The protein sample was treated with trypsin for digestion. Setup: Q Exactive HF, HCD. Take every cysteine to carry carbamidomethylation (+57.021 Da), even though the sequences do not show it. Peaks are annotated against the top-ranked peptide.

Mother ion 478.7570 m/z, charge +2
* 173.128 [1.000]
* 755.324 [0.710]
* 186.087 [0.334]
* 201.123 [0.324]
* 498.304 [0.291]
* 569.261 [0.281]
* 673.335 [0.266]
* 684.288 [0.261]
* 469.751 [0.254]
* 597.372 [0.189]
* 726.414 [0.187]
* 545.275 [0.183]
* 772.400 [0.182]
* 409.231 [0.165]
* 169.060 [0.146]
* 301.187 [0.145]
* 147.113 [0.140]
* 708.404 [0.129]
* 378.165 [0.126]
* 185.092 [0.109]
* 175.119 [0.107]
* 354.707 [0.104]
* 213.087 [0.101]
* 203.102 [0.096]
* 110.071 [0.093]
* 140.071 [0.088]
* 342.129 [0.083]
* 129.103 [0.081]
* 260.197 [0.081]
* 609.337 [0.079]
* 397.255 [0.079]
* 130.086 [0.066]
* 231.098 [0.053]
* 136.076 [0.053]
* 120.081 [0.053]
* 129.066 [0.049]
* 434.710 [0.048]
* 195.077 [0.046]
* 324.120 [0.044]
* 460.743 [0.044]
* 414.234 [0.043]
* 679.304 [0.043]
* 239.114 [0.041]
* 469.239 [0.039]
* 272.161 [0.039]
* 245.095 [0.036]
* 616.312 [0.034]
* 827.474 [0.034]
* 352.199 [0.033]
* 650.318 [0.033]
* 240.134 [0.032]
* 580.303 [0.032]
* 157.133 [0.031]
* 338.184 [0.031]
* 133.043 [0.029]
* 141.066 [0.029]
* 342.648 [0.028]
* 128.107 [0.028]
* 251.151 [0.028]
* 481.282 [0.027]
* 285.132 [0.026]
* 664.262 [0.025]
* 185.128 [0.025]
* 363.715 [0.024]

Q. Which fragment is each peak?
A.
m/z 147.11: y1
m/z 260.20: y2
m/z 397.26: y3
m/z 498.30: y4
m/z 597.37: y5
m/z 726.41: y6
m/z 363.72: y6++
m/z 414.23: y7++
m/z 231.10: b2
m/z 129.10: y1-H2O
m/z 130.09: y1-NH3
m/z 481.28: y4-NH3
m/z 708.40: y6-H2O
m/z 354.71: y6-H2O++
m/z 213.09: b2-H2O
m/z 342.13: b3-H2O
m/z 679.30: b6-H2O
m/z 203.10: a2
m/z 469.75: p-H2O++
m/z 338.18: int(VTH)
m/z 352.20: int(THL)
m/z 110.07: H immonium

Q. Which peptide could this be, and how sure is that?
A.
1) ETEVTHLK: high
Another precursor seems to contribute: SLADCPHR, 2+, precursor 478.22. Ions: y1 175.12, b2 201.12, b3 272.16, y3 409.23, y4 569.26, y5 684.29, y6 755.32